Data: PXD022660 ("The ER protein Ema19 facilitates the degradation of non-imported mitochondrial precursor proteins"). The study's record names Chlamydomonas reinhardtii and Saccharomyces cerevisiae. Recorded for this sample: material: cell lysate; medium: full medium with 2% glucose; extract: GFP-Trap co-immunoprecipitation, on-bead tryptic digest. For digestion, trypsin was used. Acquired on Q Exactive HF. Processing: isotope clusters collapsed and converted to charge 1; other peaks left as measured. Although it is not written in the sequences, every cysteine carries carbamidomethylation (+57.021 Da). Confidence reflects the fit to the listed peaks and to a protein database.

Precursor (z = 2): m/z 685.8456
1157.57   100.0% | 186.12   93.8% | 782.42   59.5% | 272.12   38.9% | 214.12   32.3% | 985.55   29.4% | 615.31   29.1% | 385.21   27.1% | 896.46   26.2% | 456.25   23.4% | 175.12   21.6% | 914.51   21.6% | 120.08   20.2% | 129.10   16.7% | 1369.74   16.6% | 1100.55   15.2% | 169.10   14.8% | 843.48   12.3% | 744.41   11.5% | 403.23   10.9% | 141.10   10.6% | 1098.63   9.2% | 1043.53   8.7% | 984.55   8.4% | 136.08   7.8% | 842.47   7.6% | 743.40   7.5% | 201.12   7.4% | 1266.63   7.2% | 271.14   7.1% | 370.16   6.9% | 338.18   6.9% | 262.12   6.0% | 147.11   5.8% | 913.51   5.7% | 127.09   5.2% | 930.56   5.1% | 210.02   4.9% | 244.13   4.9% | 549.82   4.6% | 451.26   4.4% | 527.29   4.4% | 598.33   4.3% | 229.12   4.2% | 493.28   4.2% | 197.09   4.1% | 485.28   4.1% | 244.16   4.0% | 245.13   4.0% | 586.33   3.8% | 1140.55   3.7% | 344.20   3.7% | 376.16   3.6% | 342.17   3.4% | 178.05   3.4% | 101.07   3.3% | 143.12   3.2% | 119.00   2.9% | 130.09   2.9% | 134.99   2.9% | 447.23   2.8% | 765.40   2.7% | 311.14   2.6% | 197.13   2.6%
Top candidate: NVGGFNPSFIYR
Certainty: confident, 99%
Modified residues: none
Molecular formula: C64H91N17O17
Theoretical neutral mass: 1369.6779 Da
Matched intensity: 51%
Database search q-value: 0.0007
Protein: Translation initiation factor eIF2B subunit beta (GCD7, P32502)
Location: 352-363
Observed mass: 1369.677 Da
Order taken from the database: N1-V2, P7-S8
Assigned peaks: y1 at 175.12; y2 at 338.18; y3 at 451.26; y4 at 598.33; y6 at 782.42; y7 at 896.46; y8 at 1043.53; y9 at 1100.55; y10 at 1157.57; b2 at 214.12; b3 at 271.14; y6-NH3 at 765.40; y10-NH3 at 1140.55; b2-NH3 at 197.09; b4-NH3 at 311.14; a2 at 186.12; int FN at 262.12; int GGFN at 376.16; imm(F) at 120.08; imm(Y) at 136.08